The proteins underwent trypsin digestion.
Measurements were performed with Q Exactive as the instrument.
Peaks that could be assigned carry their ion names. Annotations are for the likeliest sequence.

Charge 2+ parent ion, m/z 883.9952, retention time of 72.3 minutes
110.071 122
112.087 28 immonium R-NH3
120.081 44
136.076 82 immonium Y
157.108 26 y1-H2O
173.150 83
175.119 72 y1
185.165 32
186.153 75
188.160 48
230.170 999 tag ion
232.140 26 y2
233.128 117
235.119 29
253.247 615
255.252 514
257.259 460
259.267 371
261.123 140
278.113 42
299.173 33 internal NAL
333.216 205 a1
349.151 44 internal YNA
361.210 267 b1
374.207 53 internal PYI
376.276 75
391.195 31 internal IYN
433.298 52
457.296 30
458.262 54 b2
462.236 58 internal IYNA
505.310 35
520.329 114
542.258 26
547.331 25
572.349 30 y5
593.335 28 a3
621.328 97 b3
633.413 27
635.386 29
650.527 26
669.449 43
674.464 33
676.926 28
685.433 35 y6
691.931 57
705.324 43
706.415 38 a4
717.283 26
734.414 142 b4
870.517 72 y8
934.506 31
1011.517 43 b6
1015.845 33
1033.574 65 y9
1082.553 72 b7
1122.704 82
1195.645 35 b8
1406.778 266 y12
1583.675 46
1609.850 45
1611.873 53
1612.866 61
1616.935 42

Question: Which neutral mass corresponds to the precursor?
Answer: The m/z less the proton mass (1.00728), all multiplied by 2, is 1765.976 Da.

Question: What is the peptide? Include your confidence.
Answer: [+229.1629]-MPYIYNALIVQGR - 99%

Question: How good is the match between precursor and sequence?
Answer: Expected m/z 883.9949; deviation +0.4 ppm.

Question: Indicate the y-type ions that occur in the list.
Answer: y1, y2, y5, y6, y8, y9 and y12.

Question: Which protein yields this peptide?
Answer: ATP synthase subunit beta, chloroplastic (atpB, P05037, Pisum sativum), residues 40 to 52 (not unique: other genes encoding it, 2).

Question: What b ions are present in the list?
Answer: b1, b2, b3, b4, b6, b7 and b8.